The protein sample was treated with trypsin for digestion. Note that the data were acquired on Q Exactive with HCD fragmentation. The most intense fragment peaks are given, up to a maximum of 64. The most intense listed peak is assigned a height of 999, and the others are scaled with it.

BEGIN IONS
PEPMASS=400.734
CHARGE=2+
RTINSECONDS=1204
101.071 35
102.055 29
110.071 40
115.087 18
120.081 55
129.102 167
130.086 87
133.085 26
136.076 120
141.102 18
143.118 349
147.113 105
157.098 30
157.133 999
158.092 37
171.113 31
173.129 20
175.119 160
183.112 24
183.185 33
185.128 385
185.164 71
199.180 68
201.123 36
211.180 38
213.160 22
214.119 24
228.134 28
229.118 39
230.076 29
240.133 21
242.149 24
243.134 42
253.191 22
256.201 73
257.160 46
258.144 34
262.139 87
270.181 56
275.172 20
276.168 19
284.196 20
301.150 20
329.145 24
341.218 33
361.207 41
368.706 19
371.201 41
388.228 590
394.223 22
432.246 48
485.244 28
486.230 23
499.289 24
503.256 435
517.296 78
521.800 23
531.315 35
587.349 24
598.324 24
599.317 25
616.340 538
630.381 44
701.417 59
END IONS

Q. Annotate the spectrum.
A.
- y1, 175.12
- y4, 388.23
- y5, 503.26
- y6, 616.34
- b2, 185.13
- y1-NH3, 158.09
- y2-NH3, 257.16
- y4-NH3, 371.20
- y5-NH3, 486.23
- y6-NH3, 599.32
- a2, 157.13
- int GV-CO, 129.10
- int GV, 157.10
- int LN[Deamidated]-CO, 201.12
- int GGV, 214.12
- int LN[Deamidated], 229.12
- int N[Deamidated]GG, 230.08
- int N[Deamidated]GGV, 329.15

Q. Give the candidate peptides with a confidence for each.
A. ALLN[Deamidated]GGVR
Probability correct: 99%

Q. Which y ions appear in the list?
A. y1, y4, y5 and y6.

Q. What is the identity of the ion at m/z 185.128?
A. The annotation at m/z 185.128 is b2, which stands for the first 2 residues (AL), charge 1+.

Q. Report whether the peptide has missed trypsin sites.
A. It has none.